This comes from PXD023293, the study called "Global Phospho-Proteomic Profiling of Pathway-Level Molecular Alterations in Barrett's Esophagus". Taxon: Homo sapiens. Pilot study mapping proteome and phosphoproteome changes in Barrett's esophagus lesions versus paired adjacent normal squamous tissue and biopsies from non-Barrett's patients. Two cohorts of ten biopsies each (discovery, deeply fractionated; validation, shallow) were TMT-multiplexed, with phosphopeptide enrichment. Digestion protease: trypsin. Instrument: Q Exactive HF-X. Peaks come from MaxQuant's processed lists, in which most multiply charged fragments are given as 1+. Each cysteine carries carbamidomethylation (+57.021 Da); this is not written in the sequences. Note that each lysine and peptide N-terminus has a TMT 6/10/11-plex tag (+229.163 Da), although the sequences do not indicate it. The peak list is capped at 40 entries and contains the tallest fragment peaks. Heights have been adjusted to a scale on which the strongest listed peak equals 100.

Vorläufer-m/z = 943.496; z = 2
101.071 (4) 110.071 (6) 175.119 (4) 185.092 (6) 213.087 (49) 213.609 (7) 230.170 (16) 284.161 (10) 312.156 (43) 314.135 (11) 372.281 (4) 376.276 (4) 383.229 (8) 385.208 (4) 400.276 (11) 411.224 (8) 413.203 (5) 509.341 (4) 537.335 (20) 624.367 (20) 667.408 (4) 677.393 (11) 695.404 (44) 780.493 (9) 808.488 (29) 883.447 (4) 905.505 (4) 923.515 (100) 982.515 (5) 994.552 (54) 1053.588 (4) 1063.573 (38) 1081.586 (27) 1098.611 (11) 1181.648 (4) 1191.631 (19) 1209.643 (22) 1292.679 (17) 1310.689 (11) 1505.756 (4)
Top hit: GIHSAIDASQTPDVVF (99%)
Modified residues: only the fixed ones
Molecular formula: C81[13C]4H133N20[15N]O27
Monoisotopic mass: 1884.9784 Da
Backbone bonds with an ion: 10 of 15
From protein: Adenylate kinase 2, mitochondrial (AK2, P54819)
Observed mass: 1884.977 Da
Stretches of unproven order: G1-I2, P12-F16
Explained peaks: immonium Q = 101.071; immonium H = 110.071; internal-PD-CO = 185.092; internal-PD = 213.087; whole tag = 230.170; internal-PDV = 312.156; internal-TPD = 314.135; a2 = 372.281; b2 = 400.276; internal-PDVV = 411.224; internal-TPDV = 413.203; a3 = 509.341; b3 = 537.335; b4 = 624.367; a5 = 667.408; b5-H2O = 677.393; b5 = 695.404; a6 = 780.493; b6 = 808.488; b7-H2O = 905.505; b7 = 923.515; b8 = 994.552; a9 = 1053.588; b9-H2O = 1063.573; b9 = 1081.586; a10 = 1181.648; b10-H2O = 1191.631; b10 = 1209.643; b11-H2O = 1292.679; b11 = 1310.689; b13-NH3 = 1505.756